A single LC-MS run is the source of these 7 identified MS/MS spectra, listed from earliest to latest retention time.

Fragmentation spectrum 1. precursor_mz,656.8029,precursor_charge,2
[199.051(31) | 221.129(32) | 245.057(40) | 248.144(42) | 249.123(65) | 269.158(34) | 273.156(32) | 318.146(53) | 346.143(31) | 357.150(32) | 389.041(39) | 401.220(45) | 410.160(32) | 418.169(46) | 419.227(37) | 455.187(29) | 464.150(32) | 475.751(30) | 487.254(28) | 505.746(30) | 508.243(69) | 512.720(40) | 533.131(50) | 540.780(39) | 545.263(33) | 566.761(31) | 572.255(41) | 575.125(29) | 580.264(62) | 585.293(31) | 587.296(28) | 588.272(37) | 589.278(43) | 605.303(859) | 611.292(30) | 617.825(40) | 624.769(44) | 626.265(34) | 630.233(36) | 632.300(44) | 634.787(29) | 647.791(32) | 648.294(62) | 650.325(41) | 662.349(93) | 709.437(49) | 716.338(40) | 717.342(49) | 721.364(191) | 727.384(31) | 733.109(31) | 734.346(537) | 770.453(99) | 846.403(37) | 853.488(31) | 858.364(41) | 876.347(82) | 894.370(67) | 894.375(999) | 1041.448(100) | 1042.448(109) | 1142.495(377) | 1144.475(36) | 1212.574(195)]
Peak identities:
y5	605.30
y6 +E	734.35
y7 +C(+57.02)	894.38
y8 +F	1041.45
y9 +T	1142.50
b4	419.23
y5-H2O	587.30
y5-NH3	588.27
y6-H2O	716.34
b4-H2O	401.22
precursor-H2O^2+	647.79
precursor-NH3^2+	648.29
internal TF-CO	221.13
internal TF	249.12
y8 isotope	1042.45
Call: AVTFC(+57.02)EPFGER
How sure: 0.99
Modified residues: carbamidomethylation on C5
Share of listed intensity explained: 59%
Neutral mass: 1311.591 Da

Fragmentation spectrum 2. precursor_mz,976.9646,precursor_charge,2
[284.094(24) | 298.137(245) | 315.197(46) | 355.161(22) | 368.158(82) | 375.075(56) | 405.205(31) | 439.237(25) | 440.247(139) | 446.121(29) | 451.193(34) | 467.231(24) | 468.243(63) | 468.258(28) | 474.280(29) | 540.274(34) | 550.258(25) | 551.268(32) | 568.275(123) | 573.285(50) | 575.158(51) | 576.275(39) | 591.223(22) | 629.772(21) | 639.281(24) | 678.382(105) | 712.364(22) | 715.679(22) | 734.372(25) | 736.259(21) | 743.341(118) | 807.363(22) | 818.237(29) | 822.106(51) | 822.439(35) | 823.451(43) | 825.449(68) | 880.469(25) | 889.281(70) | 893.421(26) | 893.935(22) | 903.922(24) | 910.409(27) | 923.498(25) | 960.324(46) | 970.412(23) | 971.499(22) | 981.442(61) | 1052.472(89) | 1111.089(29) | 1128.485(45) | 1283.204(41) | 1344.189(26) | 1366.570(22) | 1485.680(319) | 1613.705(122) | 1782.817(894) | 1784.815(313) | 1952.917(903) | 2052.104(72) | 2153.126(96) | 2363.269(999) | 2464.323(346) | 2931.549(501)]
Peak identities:
y4	576.28
y7 +YC(+57.02)A	970.41
y9 +TG	1128.49
y12 +PLF	1485.68
y12^2+	743.34
y15 +PAE	1782.82
b5	468.24
b7 +PL	678.38
b8 +F	825.45
b16^2+	903.92
y10-NH3^2+	629.77
a5	440.25
precursor	1952.92
internal PAE	298.14
Call: GIPAEPLFTGYC(+57.02)AHEYK
How sure: 0.90
Modified residues: carbamidomethylation on C12
Share of listed intensity explained: 43%
Neutral mass: 1951.915 Da
Apparently also in the isolation window: YGFVTPLTSMVVTKPQGETSQVAHKPK (3+), giving b3 368.16, b4 467.23, b5 568.28, y20 2153.13, y22 2363.27, y23 2464.32

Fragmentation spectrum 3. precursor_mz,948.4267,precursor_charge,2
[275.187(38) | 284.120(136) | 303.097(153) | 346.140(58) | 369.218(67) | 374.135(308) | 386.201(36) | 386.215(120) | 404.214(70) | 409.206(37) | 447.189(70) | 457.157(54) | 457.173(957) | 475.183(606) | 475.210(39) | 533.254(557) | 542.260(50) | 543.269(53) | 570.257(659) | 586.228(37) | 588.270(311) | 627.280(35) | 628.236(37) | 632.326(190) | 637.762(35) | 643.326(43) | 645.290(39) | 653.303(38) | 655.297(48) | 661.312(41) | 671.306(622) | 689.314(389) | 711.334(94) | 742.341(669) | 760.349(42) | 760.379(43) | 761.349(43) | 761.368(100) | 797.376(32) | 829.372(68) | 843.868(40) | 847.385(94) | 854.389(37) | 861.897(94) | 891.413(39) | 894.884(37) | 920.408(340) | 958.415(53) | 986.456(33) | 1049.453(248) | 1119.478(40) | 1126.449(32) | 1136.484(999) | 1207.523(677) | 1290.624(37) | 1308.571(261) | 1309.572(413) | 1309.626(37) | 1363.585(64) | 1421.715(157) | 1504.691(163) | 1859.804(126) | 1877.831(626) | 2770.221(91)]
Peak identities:
y3 +EQK	404.21
y4 +E	533.25
y5 +V	632.33
y6 +Q	760.38
y7 +C(+57.02)	920.41
y8 +E	1049.45
y9 +S	1136.48
y10 +A	1207.52
y11 +T	1308.57
y12^2+ +L	711.33
y14^2+ +AT	797.38
y15^2+ +E	861.90
b2 +(+42.01)-ME	303.10
b3 +A	374.14
b4 +T	475.18
b5 +L	588.27
b6 +T	689.31
b7 +A	760.35
b8 +S	847.39
b12	1363.59
y3-H2O	386.20
y9-NH3	1119.48
y13-H2O	1504.69
b4-H2O	457.17
b5-H2O	570.26
b6-H2O	671.31
b7-H2O	742.34
b8-H2O	829.37
b9-H2O	958.42
a3	346.14
a4	447.19
y11 isotope	1309.57
Call: (+42.01)-MEATLTASEC(+57.02)QVEEQK
How sure: 0.99
Modified residues: acetylation on the N-terminus and carbamidomethylation on C10
Share of listed intensity explained: 80%
Neutral mass: 1894.839 Da

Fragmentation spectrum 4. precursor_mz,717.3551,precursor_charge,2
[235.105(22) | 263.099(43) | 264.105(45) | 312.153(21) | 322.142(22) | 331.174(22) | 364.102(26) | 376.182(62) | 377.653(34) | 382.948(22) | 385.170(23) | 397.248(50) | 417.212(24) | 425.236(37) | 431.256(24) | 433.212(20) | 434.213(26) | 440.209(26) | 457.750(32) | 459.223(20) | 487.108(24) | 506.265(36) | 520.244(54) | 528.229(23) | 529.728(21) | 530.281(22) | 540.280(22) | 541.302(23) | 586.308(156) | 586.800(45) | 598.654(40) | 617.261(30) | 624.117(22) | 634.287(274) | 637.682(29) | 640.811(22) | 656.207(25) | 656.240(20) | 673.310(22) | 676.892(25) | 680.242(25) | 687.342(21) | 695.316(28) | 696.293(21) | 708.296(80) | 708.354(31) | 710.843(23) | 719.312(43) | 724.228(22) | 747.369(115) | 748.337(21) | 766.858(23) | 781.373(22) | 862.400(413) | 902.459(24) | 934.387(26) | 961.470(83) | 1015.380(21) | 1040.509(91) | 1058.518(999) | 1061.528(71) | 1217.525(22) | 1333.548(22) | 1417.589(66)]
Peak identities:
y4	433.21
y5 +S	520.24
y6 +N	634.29
y7 +I	747.37
y8 +D	862.40
y9 +V	961.47
y10 +P	1058.52
y11^2+ +L	586.31
b2 +DF	263.10
b3 +L	376.18
b6 +PVD	687.34
y6-NH3	617.26
y10-H2O	1040.51
a2	235.11
precursor-H2O^2+	708.35
internal PVD	312.15
internal LPVD	425.24
Call: DFLPVDINSSNGR
How sure: 0.99
Modified residues: none
Share of listed intensity explained: 64%
Neutral mass: 1432.696 Da

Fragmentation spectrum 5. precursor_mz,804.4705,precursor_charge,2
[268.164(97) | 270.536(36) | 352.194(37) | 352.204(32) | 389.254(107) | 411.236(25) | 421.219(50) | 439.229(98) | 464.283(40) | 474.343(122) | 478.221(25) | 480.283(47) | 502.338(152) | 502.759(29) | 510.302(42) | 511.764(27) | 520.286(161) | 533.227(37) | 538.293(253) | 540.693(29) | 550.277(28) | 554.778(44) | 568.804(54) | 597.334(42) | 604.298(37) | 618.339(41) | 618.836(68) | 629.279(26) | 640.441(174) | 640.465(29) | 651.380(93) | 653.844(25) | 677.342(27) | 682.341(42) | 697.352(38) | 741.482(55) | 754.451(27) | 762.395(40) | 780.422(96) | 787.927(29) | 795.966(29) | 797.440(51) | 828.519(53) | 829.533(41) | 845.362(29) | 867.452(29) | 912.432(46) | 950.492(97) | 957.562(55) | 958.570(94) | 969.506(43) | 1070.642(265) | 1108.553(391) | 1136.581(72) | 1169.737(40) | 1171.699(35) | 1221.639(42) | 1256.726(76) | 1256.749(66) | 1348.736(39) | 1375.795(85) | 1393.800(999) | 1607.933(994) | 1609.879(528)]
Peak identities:
y6	640.44
y7 +T	741.48
y8 +S	828.52
y9 +E	957.56
y10 +L	1070.64
y11 +V	1169.74
y12 +S	1256.75
y13 +H	1393.80
b3 +TIH	352.19
b4 +S	439.23
b5 +V	538.29
b6 +L	651.38
b7 +E	780.42
b8 +S	867.45
b11 +TPA	1136.58
b11^2+	568.80
b12^2+ +V	618.34
b13 +L	1348.74
y13-H2O	1375.80
b4-H2O	421.22
b5-H2O	520.29
b9-H2O	950.49
a4	411.24
a5	510.30
precursor-NH3^2+	795.97
precursor	1607.93
internal PAV	268.16
Call: TIHSVLESTPAVLLK
How sure: 0.99
Modified residues: none
Share of listed intensity explained: 62%
Neutral mass: 1606.926 Da

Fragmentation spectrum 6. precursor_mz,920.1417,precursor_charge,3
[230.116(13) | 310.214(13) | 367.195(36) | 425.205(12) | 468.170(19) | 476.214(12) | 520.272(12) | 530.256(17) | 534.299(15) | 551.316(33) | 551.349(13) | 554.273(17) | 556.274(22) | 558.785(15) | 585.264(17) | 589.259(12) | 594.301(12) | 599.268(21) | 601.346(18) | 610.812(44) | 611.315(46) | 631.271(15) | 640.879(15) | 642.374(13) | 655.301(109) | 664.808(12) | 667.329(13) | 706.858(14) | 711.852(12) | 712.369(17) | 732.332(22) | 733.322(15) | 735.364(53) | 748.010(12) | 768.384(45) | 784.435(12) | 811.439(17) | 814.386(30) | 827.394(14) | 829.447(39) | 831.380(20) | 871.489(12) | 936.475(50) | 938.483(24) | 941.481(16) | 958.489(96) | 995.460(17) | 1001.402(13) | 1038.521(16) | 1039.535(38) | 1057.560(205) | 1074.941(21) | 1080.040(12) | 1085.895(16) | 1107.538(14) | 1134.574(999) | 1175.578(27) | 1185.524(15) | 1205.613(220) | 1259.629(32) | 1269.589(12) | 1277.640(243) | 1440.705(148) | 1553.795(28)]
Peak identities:
y3 +YGK	367.20
y5 +AL	551.32
y9	936.48
y11 +PT	1134.57
y12 +A	1205.61
b7	829.45
b8 +E	958.49
b9 +V	1057.56
b11 +YG	1277.64
b12 +Y	1440.71
b13 +L	1553.80
y11-H2O^2+	558.79
y12-H2O^2+	594.30
b3-H2O	310.21
b6-H2O	712.37
b7-H2O	811.44
b11-H2O	1259.63
Call: LLTLC(+57.02)EVEVYGYLAPTGDNVALYGK
How sure: 0.90
Modified residues: carbamidomethylation on C5
Share of listed intensity explained: 69%
Neutral mass: 2757.403 Da

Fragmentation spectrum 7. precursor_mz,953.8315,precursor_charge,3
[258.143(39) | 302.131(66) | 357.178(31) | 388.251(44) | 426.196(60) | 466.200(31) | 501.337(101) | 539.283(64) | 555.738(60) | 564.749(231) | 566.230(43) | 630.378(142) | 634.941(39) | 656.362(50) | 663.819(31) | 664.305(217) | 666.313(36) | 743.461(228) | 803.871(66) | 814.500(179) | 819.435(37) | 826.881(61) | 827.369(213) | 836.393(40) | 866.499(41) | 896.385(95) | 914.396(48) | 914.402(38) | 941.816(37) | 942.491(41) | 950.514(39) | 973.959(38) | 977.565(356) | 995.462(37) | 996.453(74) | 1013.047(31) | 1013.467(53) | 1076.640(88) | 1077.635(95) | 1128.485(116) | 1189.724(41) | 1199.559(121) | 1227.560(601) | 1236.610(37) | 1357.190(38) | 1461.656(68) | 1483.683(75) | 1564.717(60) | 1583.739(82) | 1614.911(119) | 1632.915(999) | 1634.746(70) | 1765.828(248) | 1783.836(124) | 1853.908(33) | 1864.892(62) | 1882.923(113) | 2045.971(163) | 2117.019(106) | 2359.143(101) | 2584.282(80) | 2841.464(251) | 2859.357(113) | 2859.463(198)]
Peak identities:
y3 +LQK	388.25
y4 +L	501.34
y5 +E	630.38
y6 +L	743.46
y7 +A	814.50
y8 +Y	977.57
y9 +V	1076.64
y10 +L	1189.72
y15	1632.92
y16^2+ +V	866.50
b7	664.31
b8 +Y	827.37
b9 +S	914.40
b10 +V	1013.47
b11 +D	1128.49
b11^2+	564.75
b12 +V	1227.56
b16	1583.74
b18 +SL	1783.84
b19 +V	1882.92
b20 +Y	2045.97
b21 +A	2117.02
b23 +LE	2359.14
b24^2+ +L	1236.61
b26^2+ +LQ	1357.19
y2-NH3	258.14
y15-H2O	1614.91
b9-H2O	896.39
b10-H2O	995.46
b11-H2O^2+	555.74
b17-H2O^2+	826.88
b18-H2O	1765.83
b19-H2O	1864.89
a12	1199.56
precursor	2859.46
internal SVD	302.13
internal PTGT	357.18
y9 isotope	1077.64
Call: SHGAPDVYSVDVPTGTSLVYALELLQK
How sure: 0.99
Modified residues: none
Share of listed intensity explained: 79%
Neutral mass: 2858.473 Da

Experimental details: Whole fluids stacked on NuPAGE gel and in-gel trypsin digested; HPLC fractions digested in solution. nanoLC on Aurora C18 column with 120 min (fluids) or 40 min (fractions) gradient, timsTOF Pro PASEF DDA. Proteins were cut into peptides with trypsin. Acquisition instrument: timsTOF Pro.